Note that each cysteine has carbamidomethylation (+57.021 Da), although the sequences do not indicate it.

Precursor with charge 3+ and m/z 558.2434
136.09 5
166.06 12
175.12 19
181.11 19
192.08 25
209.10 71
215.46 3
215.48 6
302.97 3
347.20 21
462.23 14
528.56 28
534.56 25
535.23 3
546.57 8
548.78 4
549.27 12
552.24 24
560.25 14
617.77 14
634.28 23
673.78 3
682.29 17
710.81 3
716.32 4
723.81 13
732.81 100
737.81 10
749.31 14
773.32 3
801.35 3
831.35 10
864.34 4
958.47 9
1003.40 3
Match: AHTEDRVDDGDDTAR
ID confidence: 0.99
Alternatives: -
Calculated mass: 1671.7085 Da | Matched intensity: 72% | Bond coverage: 11 of 14 | Protein's organism: Frankia alni
Ions assigned:
| m/z | ion |
|---|---|
| 175.12 | y1 |
| 181.11 | a2 |
| 209.10 | b2 |
| 347.20 | y3 |
| 462.23 | y4 |
| 534.56 | y14^3+ |
| 552.24 | parent-H2O^3+ |
| 560.25 | y10^2+ |
| 617.77 | y11^2+ |
| 634.28 | y6 |
| 673.78 | y12-NH3^2+ |
| 682.29 | y12^2+ |
| 723.81 | y13-H2O^2+ |
| 732.81 | y13^2+ |
| 749.31 | y7 |
| 801.35 | y14^2+ |
| 864.34 | y8 |

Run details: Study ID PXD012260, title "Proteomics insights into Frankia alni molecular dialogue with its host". Sampled organism(s): Frankia alni ACN14a. The sample: strain: ACN14a. The proteins underwent trypsin digestion. Measurements were performed with Q Exactive as the instrument.